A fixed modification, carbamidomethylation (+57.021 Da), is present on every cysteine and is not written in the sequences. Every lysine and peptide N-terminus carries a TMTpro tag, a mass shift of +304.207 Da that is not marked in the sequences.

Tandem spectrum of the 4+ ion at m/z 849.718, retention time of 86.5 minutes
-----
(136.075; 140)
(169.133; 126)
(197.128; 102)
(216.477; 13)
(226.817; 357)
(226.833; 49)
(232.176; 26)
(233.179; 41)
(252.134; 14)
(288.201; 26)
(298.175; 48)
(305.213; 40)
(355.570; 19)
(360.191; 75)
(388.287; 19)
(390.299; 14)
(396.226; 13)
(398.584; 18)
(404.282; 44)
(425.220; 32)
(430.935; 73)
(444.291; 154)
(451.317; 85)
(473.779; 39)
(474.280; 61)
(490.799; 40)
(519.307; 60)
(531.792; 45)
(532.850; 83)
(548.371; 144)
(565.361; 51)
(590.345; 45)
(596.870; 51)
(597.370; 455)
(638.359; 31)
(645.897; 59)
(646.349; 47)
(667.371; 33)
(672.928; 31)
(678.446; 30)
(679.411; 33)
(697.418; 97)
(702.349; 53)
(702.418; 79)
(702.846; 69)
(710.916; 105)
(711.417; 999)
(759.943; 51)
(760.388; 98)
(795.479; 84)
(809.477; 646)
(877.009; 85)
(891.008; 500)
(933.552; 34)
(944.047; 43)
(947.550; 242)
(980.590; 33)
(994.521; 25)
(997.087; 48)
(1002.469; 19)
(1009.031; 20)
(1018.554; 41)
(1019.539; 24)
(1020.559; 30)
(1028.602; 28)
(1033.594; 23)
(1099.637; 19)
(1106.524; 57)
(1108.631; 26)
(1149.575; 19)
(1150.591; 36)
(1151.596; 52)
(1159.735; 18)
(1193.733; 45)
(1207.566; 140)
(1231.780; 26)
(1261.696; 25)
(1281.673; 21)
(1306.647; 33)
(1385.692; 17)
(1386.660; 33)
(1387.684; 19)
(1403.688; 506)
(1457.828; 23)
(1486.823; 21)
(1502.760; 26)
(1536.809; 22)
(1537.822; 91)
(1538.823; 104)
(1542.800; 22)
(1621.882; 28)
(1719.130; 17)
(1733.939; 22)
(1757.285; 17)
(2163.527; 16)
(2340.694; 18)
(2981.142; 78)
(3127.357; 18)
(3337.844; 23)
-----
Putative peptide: VDLKEPMPVYLVPVTSQMNSDGVIR 0.99
Formula: C139[13C]14H253N33[15N]4O44S2; Calculated monoisotopic mass: 3394.8490 Da; Share of listed intensity explained: 64%; Cleavages seen: 18 of 24; Protein: Putative peptidoglycan-binding protein (Bd1358, Q6MNA2); Residues: 481-505; Taxon: Bdellovibrio bacteriovorus; Order not shown by the fragments: L3-K4, S16-M18, S20-D21, G22-V23, I24-R25
Fragment matches: 288.201 -> y2, 444.291 -> y4, 646.349 -> y6, 760.388 -> y7, 1106.524 -> y10, 1207.566 -> y11, 1306.647 -> y12, 1403.688 -> y13, 702.349 -> y13^2, 1502.760 -> y14, 404.282 -> b1, 519.307 -> b2, 532.850 -> b4^2, 1193.733 -> b5, 597.370 -> b5^2, 645.897 -> b6^2, 711.417 -> b7^2, 759.943 -> b8^2, 809.477 -> b9^2, 891.008 -> b10^2, 947.550 -> b11^2, 997.087 -> b12^2, 1002.469 -> y9-NH3, 1386.660 -> y13-NH3, 702.418 -> b7-H2O^2, 169.133 -> int PV-CO, 197.128 -> int PV, 298.175 -> int PVT, 360.191 -> int PVY, 425.220 -> int PMPV, 136.075 -> Y immonium, 305.213 -> tag ion, 702.846 -> y13^2 13C

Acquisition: The sample was obtained from Bdellovibrio bacteriovorus HD100. Sample details: strain: HD100 and K-12 MG1655; material: cell pellet; genotype: wild type; medium: Ca/HEPES buffer. The digesting enzyme was trypsin. The mass spectrometer used for acquisition was Orbitrap Fusion Lumos.